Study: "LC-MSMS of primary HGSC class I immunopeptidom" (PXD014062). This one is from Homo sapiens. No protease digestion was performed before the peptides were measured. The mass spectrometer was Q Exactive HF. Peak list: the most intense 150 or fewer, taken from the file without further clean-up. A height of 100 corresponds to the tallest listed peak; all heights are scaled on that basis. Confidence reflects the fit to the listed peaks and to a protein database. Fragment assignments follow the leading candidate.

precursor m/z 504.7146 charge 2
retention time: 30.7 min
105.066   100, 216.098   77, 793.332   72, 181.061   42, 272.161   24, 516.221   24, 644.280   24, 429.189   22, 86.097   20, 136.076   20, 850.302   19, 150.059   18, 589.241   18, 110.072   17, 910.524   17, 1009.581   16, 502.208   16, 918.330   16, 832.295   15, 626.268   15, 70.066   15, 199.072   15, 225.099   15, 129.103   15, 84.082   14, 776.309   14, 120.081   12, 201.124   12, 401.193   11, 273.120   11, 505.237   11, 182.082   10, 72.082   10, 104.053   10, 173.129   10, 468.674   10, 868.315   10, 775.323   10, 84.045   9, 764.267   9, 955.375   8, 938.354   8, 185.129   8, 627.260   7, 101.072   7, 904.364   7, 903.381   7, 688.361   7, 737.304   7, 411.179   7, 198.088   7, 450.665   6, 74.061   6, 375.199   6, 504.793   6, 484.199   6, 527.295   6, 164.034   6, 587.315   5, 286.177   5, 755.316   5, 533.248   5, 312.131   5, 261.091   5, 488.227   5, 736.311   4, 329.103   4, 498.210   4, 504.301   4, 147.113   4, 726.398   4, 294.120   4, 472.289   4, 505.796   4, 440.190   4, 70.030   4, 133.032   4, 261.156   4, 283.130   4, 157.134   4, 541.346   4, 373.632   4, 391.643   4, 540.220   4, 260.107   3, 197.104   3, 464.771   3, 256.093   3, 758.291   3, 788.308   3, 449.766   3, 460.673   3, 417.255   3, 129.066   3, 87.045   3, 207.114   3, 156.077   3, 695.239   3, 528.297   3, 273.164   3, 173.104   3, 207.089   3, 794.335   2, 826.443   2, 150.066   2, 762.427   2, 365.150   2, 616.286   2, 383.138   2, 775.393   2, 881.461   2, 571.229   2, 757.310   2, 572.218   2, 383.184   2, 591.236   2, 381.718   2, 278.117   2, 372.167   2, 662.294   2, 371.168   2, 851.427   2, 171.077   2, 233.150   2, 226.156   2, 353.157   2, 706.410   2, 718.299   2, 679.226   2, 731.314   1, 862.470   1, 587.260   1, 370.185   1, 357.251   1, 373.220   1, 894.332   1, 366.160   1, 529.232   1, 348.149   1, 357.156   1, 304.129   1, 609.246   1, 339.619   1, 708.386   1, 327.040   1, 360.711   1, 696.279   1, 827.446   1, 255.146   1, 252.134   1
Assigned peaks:
* 84.045 = imm(Q-NH3)
* 101.072 = imm(Q)
* 104.053 = imm(M)
* 110.072 = imm(H)
* 120.081 = imm(F)
* 150.059 = y1
* 198.088 = b2-H2O
* 199.072 = b2-NH3
* 216.098 = b2
* 256.093 = b3-NH3
* 260.107 = y2-H2O
* 261.091 = y2-NH3
* 273.120 = b3
* 278.117 = y2
* 294.120 = int. SHS-H2O
* 312.131 = int. SHS
* 353.157 = int. HSQ
* 357.156 = b7-H2O++
* 365.150 = y3
* 366.160 = b7++
* 372.167 = int. FSH
* 429.189 = int. GFSH
* 440.190 = int. SHSQ
* 484.199 = y4-H2O
* 502.208 = y4
* 571.229 = y5-H2O
* 572.218 = y5-NH3
* 589.241 = y5
* 616.286 = a6
* 626.268 = b6-H2O
* 627.260 = b6-NH3
* 644.280 = b6
* 718.299 = y6-H2O
* 731.314 = b7
* 736.311 = y6
* 775.323 = y7-H2O
* 776.309 = y7-NH3
* 793.332 = y7
* 794.335 = y7 iso1
* 903.381 = y8-H2O
* 904.364 = y8-NH3
Likeliest peptide: SQGFSHSQM
Est. probability: 0.99
Mods: none
Calculated mass: 1007.4131 Da
Share of listed intensity explained: 38%
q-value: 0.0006
From protein: Mucin-16 (MUC16, Q8WXI7)
Precursor neutral mass: 1007.415 Da